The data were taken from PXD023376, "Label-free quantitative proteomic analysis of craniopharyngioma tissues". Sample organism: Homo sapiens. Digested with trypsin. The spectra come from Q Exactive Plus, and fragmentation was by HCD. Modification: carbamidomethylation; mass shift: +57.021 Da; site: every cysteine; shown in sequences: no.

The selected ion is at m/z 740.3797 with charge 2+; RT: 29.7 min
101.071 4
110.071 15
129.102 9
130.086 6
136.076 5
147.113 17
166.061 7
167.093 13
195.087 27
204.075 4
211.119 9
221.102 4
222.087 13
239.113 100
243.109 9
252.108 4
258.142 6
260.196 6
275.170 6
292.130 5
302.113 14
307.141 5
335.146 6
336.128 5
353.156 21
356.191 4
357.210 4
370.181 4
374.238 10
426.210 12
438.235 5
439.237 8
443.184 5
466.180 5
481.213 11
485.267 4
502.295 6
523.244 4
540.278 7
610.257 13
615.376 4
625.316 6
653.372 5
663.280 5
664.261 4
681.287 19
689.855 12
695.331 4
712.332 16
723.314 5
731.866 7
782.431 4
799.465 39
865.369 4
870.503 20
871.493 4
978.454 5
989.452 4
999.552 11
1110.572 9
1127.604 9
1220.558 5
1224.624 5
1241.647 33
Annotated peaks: 147.113 = y1 +K, 260.196 = y2 +I, 374.238 = y3 +N, 502.295 = y4 +Q, 615.376 = y5 +L, 799.465 = y7 +PS, 870.503 = y8 +A, 999.552 = y9 +E, 1127.604 = y10 +Q, 1241.647 = y11 +N, 689.855 = y12^2+ +H, 239.113 = b2 +TH, 353.156 = b3 +N, 481.213 = b4 +Q, 610.257 = b5 +E, 681.287 = b6 +A, 865.369 = b8 +PS, 978.454 = b9 +L, 1220.558 = b11 +QN, 129.102 = y1-H2O, 130.086 = y1-NH3, 357.210 = y3-NH3, 485.267 = y4-NH3, 782.431 = y7-NH3, 1110.572 = y10-NH3, 1224.624 = y11-NH3, 221.102 = b2-H2O, 335.146 = b3-H2O, 336.128 = b3-NH3, 663.280 = b6-H2O, 664.261 = b6-NH3, 211.119 = a2, 731.866 = precursor-NH3^2+, 243.109 = internal NQ, 252.108 = internal HN, 356.191 = internal LQN, 443.184 = internal NQEA, 540.278 = internal PSLQN, 101.071 = imm Q, 110.071 = imm H
Best match: THNQEAPSLQNIK (99%)
Modified residues: none
Calculated monoisotopic mass: 1478.7478 Da
Explained intensity: 72%
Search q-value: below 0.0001
Protein: Calcium-activated chloride channel regulator 4 (CLCA4, Q14CN2)
Protein's organism: Homo sapiens